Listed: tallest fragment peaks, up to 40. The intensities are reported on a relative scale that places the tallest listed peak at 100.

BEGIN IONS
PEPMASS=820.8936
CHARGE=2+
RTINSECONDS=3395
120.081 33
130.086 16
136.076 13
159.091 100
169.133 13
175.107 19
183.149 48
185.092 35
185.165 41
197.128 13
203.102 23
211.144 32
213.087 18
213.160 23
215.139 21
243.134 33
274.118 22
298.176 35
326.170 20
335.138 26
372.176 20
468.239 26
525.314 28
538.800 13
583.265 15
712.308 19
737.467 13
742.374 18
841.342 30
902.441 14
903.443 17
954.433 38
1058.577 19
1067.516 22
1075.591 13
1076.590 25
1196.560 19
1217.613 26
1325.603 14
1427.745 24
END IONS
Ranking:
  TTLEELLEEDGEEK(+6)	0.99
Modified residues: a heavy SILAC label on K14
Theoretical neutral mass: 1639.7772 Da
Error: -2.8 ppm
Explained intensity: 29%
Cleavages seen: 8 of 13
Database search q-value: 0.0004
Protein match: Titin (Ttn, A2ASS6)
Position in protein: 1267-1280
Neutral mass: 1639.773 Da
Order not shown by the fragments: L7-E8, G11-K14
Fragment assignments:
ion	m/z
a2	175.107
b2-H2O	185.092
b2	203.102
b3-H2O	298.176
int. LEE	372.176
y4	468.239
y5	583.265
y6	712.308
y8	954.433
y9	1067.516
y10	1196.560
y11	1325.603

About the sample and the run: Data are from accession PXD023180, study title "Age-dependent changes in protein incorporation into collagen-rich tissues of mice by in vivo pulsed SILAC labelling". Sample from Mus musculus. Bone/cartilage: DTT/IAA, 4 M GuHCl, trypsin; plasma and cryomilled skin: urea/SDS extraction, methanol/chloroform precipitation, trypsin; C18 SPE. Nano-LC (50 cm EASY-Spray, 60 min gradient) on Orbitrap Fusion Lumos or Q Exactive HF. Experimental condition: treatment: pulsed SILAC heavy lysine diet. enzyme=trypsin. Fragmentation = HCD.